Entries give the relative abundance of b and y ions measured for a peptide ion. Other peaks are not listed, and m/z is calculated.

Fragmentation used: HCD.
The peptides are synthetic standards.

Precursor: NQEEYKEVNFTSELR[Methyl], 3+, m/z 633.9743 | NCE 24
<pre>
{189.13, 2} <y_1>
{243.11, 32} <b_2>
{302.22, 8} <y_2>
{310.17, 4} <y_5++>
{372.15, 7} <b_3>
{383.71, 5} <y_6++>
{431.26, 5} <y_3>
{440.73, 3} <y_7++>
{461.20, 3} <b_7++>
{501.19, 5} <b_4>
{510.74, 4} <b_8++>
{518.29, 32} <y_4>
{567.76, 7} <b_9++>
{618.83, 7} <y_10++>
{619.34, 45} <y_5>
{641.29, 6} <b_10++>
{664.26, 4} <b_5>
{691.81, 4} <b_11++>
{700.36, 21} <y_11++>
{764.89, 29} <y_12++>
{766.41, 21} <y_6>
{829.41, 100} <y_13++>
{880.45, 22} <y_7>
{893.44, 3} <y_14++>
{921.39, 8} <b_7>
{979.52, 4} <y_8>
{1020.46, 6} <b_8>
{1108.56, 4} <y_9>
{1134.51, 5} <b_9>
</pre>

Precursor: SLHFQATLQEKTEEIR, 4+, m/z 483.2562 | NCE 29
<pre>
{175.12, 16} <y_1>
{201.12, 8} <b_2>
{288.20, 33} <y_2>
{302.16, 2} <y_7+++>
{307.16, 8} <b_5++>
{324.17, 4} <y_5++>
{338.18, 18} <b_3>
{342.68, 6} <b_6++>
{382.54, 12} <y_9+++>
{388.22, 10} <y_6++>
{393.20, 10} <b_7++>
{417.25, 12} <y_3>
{449.74, 2} <b_8++>
{452.74, 12} <y_7++>
{485.25, 12} <b_4>
{516.77, 49} <y_8++>
{546.29, 16} <y_4>
{573.31, 100} <y_9++>
{577.30, 14} <y_14+++>
{578.29, 6} <b_10++>
{613.31, 24} <b_5>
{615.00, 4} <y_15+++>
{623.84, 55} <y_10++>
{647.34, 37} <y_5>
{659.35, 29} <y_11++>
{684.35, 29} <b_6>
{723.38, 4} <y_12++>
{775.43, 18} <y_6>
{785.39, 16} <b_7>
{796.92, 4} <y_13++>
{904.47, 16} <y_7>
{1032.53, 6} <y_8>
</pre>

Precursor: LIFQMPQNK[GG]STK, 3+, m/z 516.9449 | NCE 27
<pre>
{147.11, 5} <y_1>
{227.18, 34} <b_2>
{248.16, 3} <y_2>
{335.19, 8} <y_3>
{374.24, 3} <b_3>
{458.75, 38} <y_7++>
{502.30, 6} <b_4>
{524.27, 31} <y_8++>
{577.33, 7} <y_4>
{588.30, 8} <y_9++>
{633.34, 10} <b_5>
{661.83, 74} <y_10++>
{691.37, 19} <y_5>
{718.37, 16} <y_11++>
{730.40, 2} <b_6>
{819.43, 5} <y_6>
{858.45, 1} <b_7>
{916.48, 100} <y_7>
{1047.53, 41} <y_8>
{1175.58, 2} <y_9>
</pre>

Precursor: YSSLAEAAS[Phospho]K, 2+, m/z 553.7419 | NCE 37
<pre>
{147.11, 29} <y_1>
{251.10, 100} <b_2>
{293.12, 3} <y_5++>
{314.11, 27} <y_2>
{338.13, 13} <b_3>
{385.15, 5} <y_3>
{456.19, 31} <y_4>
{585.23, 12} <y_5>
{656.27, 54} <y_6>
{769.35, 9} <y_7>
{856.38, 29} <y_8>
{943.41, 23} <y_9>
</pre>

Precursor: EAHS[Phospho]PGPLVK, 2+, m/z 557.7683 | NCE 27
<pre>
{147.11, 79} <y_1>
{246.18, 27} <y_2>
{338.15, 14} <b_3>
{456.32, 17} <y_4>
{457.73, 100} <y_8++>
{493.25, 28} <y_9++>
{505.14, 11} <b_4>
{610.39, 93} <y_6>
{777.39, 24} <y_7>
{869.36, 14} <b_8>
{968.42, 19} <b_9>
</pre>

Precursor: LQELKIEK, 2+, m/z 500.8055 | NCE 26
<pre>
{147.11, 12} <y_1>
{242.15, 50} <b_2>
{276.16, 6} <y_2>
{371.19, 11} <b_3>
{380.23, 1} <y_6++>
{389.24, 8} <y_3>
{444.26, 29} <y_7++>
{517.33, 8} <y_4>
{612.37, 2} <b_5>
{630.42, 19} <y_5>
{725.46, 5} <b_6>
{759.46, 100} <y_6>
{854.50, 10} <b_7>
{887.52, 14} <y_7>
</pre>

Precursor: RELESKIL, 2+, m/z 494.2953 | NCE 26
<pre>
{132.10, 3} <y_1>
{245.19, 27} <y_2>
{286.15, 1} <b_2>
{372.21, 20} <b_6++>
{373.28, 2} <y_3>
{399.24, 2} <b_3>
{428.75, 99} <b_7++>
{460.31, 5} <y_4>
{528.28, 22} <b_4>
{615.31, 29} <b_5>
{743.40, 100} <b_6>
{856.49, 5} <b_7>
</pre>

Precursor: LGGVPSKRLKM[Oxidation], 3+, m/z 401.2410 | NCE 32
<pre>
{166.05, 13} <y_1>
{171.11, 8} <b_2>
{228.13, 5} <b_3>
{294.15, 3} <y_2>
{389.73, 4} <y_6++>
{438.26, 100} <y_7++>
{487.79, 2} <y_8++>
{516.31, 3} <y_9++>
{544.82, 28} <y_10++>
{563.33, 2} <y_4>
{691.43, 6} <y_5>
{778.46, 17} <y_6>
{795.48, 1} <b_8>
{875.51, 42} <y_7>
</pre>

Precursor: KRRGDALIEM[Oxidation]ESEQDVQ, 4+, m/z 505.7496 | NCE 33
<pre>
{147.08, 100} <y_1>
{246.14, 5} <y_2>
{307.18, 5} <b_5++>
{342.70, 2} <b_6++>
{347.21, 2} <b_9+++>
{396.22, 5} <b_10+++>
{399.24, 14} <b_7++>
{439.23, 3} <b_11+++>
{455.78, 29} <b_8++>
{468.24, 5} <b_12+++>
{511.26, 4} <b_13+++>
{520.30, 47} <b_9++>
{592.28, 5} <b_15+++>
{593.82, 20} <b_10++>
{613.35, 3} <b_5>
{658.34, 26} <b_11++>
{701.86, 7} <b_12++>
{766.38, 17} <b_13++>
{830.41, 3} <b_14++>
{887.92, 21} <b_15++>
</pre>

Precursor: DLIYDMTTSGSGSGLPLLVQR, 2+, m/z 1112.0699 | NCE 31
<pre>
{175.12, 17} <y_1>
{229.12, 43} <b_2>
{303.18, 33} <y_2>
{342.20, 37} <b_3>
{402.25, 29} <y_3>
{505.27, 5} <b_4>
{515.33, 17} <y_4>
{620.29, 9} <b_5>
{628.41, 4} <y_5>
{725.47, 100} <y_6>
{751.33, 5} <b_6>
{838.55, 5} <y_7>
{852.38, 4} <b_7>
{895.57, 20} <y_8>
{982.60, 12} <y_9>
{1039.63, 30} <y_10>
{1126.66, 20} <y_11>
{1183.68, 46} <y_12>
{1270.71, 42} <y_13>
{1371.76, 34} <y_14>
{1472.81, 28} <y_15>
{1603.85, 11} <y_16>
{1718.87, 11} <y_17>
{1881.94, 5} <y_18>
</pre>

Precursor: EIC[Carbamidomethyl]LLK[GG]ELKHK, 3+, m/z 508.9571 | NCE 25
<pre>
{147.11, 4} <y_1>
{243.13, 7} <b_2>
{263.18, 2} <y_4++>
{284.17, 4} <y_2>
{327.70, 1} <y_5++>
{403.16, 1} <b_3>
{412.27, 2} <y_3>
{448.77, 16} <y_6++>
{505.31, 37} <y_7++>
{525.35, 2} <y_4>
{561.85, 38} <y_8++>
{641.87, 100} <y_9++>
{654.39, 3} <y_5>
{689.88, 7} <b_10++>
{698.41, 2} <y_10++>
{871.47, 2} <b_6>
{896.53, 1} <y_6>
{1009.62, 1} <y_7>
</pre>

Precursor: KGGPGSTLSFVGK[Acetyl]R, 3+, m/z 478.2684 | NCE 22
<pre>
{175.12, 3} <y_1>
{251.16, 17} <y_4++>
{324.70, 15} <y_5++>
{345.22, 5} <y_2>
{349.70, 4} <b_8++>
{368.21, 12} <y_6++>
{393.21, 12} <b_9++>
{402.25, 100} <y_3>
{424.75, 2} <y_7++>
{466.75, 11} <b_10++>
{484.25, 4} <b_6>
{501.31, 66} <y_4>
{516.28, 6} <b_11++>
{585.30, 29} <b_7>
{648.38, 32} <y_5>
{698.38, 25} <b_8>
{735.41, 42} <y_6>
{785.42, 24} <b_9>
{848.50, 1} <y_7>
{932.48, 36} <b_10>
</pre>

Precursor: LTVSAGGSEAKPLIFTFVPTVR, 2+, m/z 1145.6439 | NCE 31
<pre>
{175.12, 8} <y_1>
{215.14, 7} <b_2>
{375.24, 1} <y_3>
{401.24, 3} <b_4>
{472.29, 28} <y_4>
{571.36, 6} <y_5>
{586.32, 1} <b_7>
{709.43, 3} <y_12++>
{718.42, 5} <y_6>
{802.39, 2} <b_9>
{809.47, 2} <y_14++>
{819.47, 10} <y_7>
{873.43, 5} <b_10>
{881.50, 2} <y_16++>
{910.01, 4} <y_17++>
{945.53, 6} <y_18++>
{966.54, 18} <y_8>
{989.04, 11} <y_19++>
{1001.53, 4} <b_11>
{1038.58, 6} <y_20++>
{1079.62, 5} <y_9>
{1089.10, 3} <y_21++>
{1098.58, 1} <b_12>
{1192.71, 3} <y_10>
{1211.66, 2} <b_13>
{1289.76, 100} <y_11>
{1417.86, 14} <y_12>
{1488.89, 11} <y_13>
{1617.94, 6} <y_14>
{1704.97, 4} <y_15>
{1761.99, 4} <y_16>
{1819.00, 12} <b_18>
{1890.05, 1} <y_18>
{1977.08, 2} <y_19>
</pre>

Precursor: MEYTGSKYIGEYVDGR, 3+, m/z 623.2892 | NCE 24
<pre>
{175.12, 1} <y_1>
{232.14, 9} <y_2>
{261.09, 41} <b_2>
{305.15, 3} <y_5++>
{347.17, 6} <y_3>
{424.15, 6} <b_3>
{446.24, 8} <y_4>
{480.71, 2} <b_8++>
{525.20, 4} <b_4>
{537.25, 3} <b_9++>
{600.31, 2} <y_10++>
{609.30, 13} <y_5>
{630.28, 2} <b_11++>
{643.82, 2} <y_11++>
{672.33, 25} <y_12++>
{711.82, 1} <b_12++>
{722.86, 38} <y_13++>
{738.34, 4} <y_6>
{795.36, 25} <y_7>
{797.35, 2} <b_7>
{804.39, 100} <y_14++>
{868.91, 25} <y_15++>
{908.45, 5} <y_8>
{960.41, 6} <b_8>
{1071.51, 4} <y_9>
{1073.50, 2} <b_9>
{1259.56, 2} <b_11>
</pre>